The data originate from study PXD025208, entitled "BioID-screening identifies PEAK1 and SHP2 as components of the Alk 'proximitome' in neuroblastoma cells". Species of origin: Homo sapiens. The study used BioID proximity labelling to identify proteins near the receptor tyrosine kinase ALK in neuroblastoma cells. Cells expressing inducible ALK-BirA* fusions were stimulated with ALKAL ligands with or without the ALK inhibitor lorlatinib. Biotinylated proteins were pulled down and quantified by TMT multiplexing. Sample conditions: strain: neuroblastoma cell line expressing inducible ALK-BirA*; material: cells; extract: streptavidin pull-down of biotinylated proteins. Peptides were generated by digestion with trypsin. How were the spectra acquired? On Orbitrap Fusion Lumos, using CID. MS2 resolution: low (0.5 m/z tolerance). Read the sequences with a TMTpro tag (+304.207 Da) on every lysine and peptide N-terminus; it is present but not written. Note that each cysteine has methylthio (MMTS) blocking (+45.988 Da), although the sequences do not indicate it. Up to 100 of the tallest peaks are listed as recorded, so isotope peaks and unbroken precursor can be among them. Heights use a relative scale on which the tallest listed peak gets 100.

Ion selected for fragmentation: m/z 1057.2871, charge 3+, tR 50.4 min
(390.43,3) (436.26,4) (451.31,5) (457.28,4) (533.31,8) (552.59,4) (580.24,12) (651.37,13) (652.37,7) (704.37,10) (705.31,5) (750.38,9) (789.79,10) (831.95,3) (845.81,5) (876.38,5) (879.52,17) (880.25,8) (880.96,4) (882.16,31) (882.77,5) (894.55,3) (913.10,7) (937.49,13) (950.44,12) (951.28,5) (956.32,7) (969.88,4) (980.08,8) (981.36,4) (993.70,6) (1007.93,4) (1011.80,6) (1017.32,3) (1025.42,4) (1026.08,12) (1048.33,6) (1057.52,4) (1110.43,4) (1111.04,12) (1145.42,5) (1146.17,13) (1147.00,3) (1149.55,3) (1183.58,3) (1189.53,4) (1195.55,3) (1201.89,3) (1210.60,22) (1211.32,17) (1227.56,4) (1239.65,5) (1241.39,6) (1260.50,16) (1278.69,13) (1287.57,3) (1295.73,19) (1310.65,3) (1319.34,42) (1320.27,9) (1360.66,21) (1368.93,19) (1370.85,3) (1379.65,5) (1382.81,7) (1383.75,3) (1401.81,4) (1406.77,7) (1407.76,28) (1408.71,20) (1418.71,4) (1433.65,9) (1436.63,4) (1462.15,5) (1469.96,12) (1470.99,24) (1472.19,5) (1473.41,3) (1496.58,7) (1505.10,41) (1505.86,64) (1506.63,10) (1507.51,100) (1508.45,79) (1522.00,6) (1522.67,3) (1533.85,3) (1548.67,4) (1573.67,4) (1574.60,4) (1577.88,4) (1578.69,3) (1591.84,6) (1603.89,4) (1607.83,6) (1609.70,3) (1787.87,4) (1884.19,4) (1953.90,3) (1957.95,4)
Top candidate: EVPSKEEPSPVKAEVAEK - 99%
Mods: only the fixed ones | Formula: C117[13C]28H241N25[15N]8O43 | Calculated mass: 3168.8388 Da | Mass error: +0.2 ppm | Cleavages seen: 13 of 17 | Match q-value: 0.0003 | Source protein: Microtubule-associated protein 1B (MAP1B, P46821) | Residues: 606-623 | Order not fixed by the main ion series: P3-K5, P8-S9, P10-V11
Assignments: 451.31 is y1, 533.31 is b2, 580.24 is y2, 651.37 is y3, 652.37 is y3 13C, 704.37 is b7++, 750.38 is y4, 789.79 is y9++, 879.52 is y5, 880.25 is y16+++, 882.16 is y11++, 894.55 is b11++, 937.49 is y12-H2O++, 950.44 is y6, 951.28 is y6 13C, 1111.04 is b12++, 1146.17 is b13++, 1149.55 is b5, 1210.60 is b14++, 1260.50 is b15++, 1278.69 is b6, 1295.73 is b16++, 1319.34 is y16++, 1360.66 is b17++, 1368.93 is y17++, 1382.81 is y7, 1383.75 is y7 13C, 1407.76 is b7, 1408.71 is b7 13C, 1591.84 is b9, 1787.87 is b11